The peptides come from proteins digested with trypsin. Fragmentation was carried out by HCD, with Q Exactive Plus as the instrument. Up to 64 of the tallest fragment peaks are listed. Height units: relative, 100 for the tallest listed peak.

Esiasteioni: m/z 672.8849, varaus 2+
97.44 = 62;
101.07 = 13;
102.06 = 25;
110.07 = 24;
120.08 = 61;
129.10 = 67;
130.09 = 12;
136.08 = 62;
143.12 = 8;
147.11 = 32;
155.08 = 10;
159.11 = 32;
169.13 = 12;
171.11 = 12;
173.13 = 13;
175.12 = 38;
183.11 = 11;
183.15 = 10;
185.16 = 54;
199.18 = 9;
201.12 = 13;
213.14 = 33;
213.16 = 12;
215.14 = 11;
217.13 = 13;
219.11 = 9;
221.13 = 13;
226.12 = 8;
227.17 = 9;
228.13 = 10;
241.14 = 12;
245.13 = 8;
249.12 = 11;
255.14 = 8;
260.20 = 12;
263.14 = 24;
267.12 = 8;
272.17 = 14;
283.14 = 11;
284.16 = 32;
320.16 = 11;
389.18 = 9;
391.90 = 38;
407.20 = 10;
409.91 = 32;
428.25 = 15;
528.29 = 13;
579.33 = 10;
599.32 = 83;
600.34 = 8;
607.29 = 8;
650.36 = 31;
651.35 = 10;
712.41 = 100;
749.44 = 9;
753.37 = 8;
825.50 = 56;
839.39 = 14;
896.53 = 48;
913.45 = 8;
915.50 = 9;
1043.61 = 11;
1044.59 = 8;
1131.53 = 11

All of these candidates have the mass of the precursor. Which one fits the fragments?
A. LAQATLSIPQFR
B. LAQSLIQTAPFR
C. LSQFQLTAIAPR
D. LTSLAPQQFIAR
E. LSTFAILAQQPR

Which one? E, LSTFAILAQQPR. Series b and y, matched ions: 1 for A, 1 for B, 3 for C, 3 for D and 9 for E.

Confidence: 0.99
Explained peaks:
* 101.07 = imm Q
* 120.08 = imm F
* 173.13 = a2
* 175.12 = y1
* 183.11 = b2-H2O
* 201.12 = b2
* 255.14 = y2-NH3
* 272.17 = y2
* 284.16 = b3-H2O
* 320.16 = internal TFA
* 528.29 = y4
* 599.32 = y5
* 712.41 = y6
* 825.50 = y7
* 896.53 = y8
* 1043.61 = y9